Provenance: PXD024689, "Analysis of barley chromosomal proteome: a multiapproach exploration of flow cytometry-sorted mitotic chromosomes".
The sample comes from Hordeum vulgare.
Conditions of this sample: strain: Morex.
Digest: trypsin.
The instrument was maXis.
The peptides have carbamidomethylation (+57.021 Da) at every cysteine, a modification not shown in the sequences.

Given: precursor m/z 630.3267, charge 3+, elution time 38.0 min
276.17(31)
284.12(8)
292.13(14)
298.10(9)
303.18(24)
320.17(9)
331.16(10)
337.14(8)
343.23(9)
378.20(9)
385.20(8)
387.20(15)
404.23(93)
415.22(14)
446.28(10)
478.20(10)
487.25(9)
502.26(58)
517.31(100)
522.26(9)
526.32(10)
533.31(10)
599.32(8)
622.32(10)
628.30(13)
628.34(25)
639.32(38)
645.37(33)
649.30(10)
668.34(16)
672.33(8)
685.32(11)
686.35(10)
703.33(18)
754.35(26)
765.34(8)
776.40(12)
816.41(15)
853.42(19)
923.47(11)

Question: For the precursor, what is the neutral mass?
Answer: The expression (m/z − 1.00728) × 3 evaluates to 1887.958 Da.

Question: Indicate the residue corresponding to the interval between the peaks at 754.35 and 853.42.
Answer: The match is valine (V): gap 99.07, residue mass 99.07.

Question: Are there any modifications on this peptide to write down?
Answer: No reportable modification.

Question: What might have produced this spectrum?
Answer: GLFKSDQFLVDHPETR
Conf.: 99%

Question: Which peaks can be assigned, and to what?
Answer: {"276.17": "y_2", "502.26": "y_4", "639.32": "y_5", "320.17": "y_5²⁺", "754.35": "y_6", "853.42": "y_7", "446.28": "b_4", "533.31": "b_5", "776.40": "b_7", "923.47": "b_8", "387.20": "y_3-H2O", "331.16": "internal KSD", "478.20": "internal SDQF"}